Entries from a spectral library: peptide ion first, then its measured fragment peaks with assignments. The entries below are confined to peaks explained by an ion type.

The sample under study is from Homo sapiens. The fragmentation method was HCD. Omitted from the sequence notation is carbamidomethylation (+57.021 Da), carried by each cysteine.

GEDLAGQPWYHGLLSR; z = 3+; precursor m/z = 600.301
101.072	30	immonium Q
102.056	14	immonium E
110.072	98	immonium H
129.066	13	internal-AG
136.076	52	immonium Y
157.134	12	internal-LA-CO
159.077	43	a2+
159.092	25	immonium W
173.129	30	internal-LS-CO
175.120	44	y1+
185.129	11	internal-LA
186.088	19	internal-GQ
187.072	52	b2+
201.124	47	internal-LS
229.119	21	internal-DL
256.145	16	internal-PW-CO
257.126	10	internal-AGQ
284.140	28	internal-PW
302.099	66	b3+
545.342	38	y5+
564.803	100	y9++
619.830	11	y10-H2O++
620.321	19	y10-NH3++
682.401	47	y6+
692.861	16	y12++
693.364	21	y12++ isotope
845.465	46	y7+
1031.550	26	y8+
1128.599	67	y9+
Confidence in the match: 99%

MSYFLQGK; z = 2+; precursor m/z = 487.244
101.072	9	immonium Q
104.053	69	immonium M
120.081	100	immonium F
129.103	29	y1-H2O+
130.087	11	y1-NH3+
136.076	66	immonium Y
147.113	17	y1+
191.085	40	a2+
204.135	21	y2+
219.080	19	b2+
223.108	14	internal-SY-CO
233.166	7	internal-FL-CO
242.150	7	internal-LQ
251.103	13	internal-SY
261.160	6	internal-FL
283.145	15	internal-YF-CO
311.139	15	internal-YF
314.183	15	y3-H2O+
315.166	27	y3-NH3+
332.193	30	y3+
364.133	11	b3-H2O+
389.218	5	internal-FLQ
398.171	25	internal-SYF
445.277	37	y4+
592.346	43	y5+
755.409	33	y6+
842.441	45	y7+
Confidence in the match: 99%